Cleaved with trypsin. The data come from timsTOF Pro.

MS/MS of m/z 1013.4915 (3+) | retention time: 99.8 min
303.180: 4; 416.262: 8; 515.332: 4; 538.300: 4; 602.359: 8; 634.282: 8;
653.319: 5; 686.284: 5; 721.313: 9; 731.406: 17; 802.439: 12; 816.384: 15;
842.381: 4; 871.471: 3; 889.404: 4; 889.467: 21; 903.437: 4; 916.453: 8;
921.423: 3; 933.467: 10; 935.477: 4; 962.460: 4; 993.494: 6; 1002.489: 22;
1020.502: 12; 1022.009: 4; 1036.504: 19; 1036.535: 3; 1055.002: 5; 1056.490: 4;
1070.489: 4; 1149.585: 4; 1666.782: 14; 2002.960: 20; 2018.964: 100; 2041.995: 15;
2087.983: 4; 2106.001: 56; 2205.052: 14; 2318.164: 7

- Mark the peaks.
  y2 at 303.18; y3 at 416.26; y4 at 515.33; y5 at 602.36; b6 at 634.28; b7 at 721.31; y6 at 731.41; y7 at 802.44; b8-H2O at 816.38; y8-H2O at 871.47; y8 at 889.47; b9-NH3 at 916.45; b9 at 933.47; b10-H2O at 1002.49; b10 at 1020.50; y9 at 1036.50; y10 at 1149.59; b18 at 2002.96; y17 at 2018.96; y18-CH4SO at 2042.00; y18-H2O at 2087.98; y18 at 2106.00; y19 at 2205.05; y20 at 2318.16

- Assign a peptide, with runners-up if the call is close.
  ANAVDYSIVSPPTLDC[Carbamidomethyl]WLM[Oxidation]SAESVLQR
Confidence: almost certain
Not ruled out: none found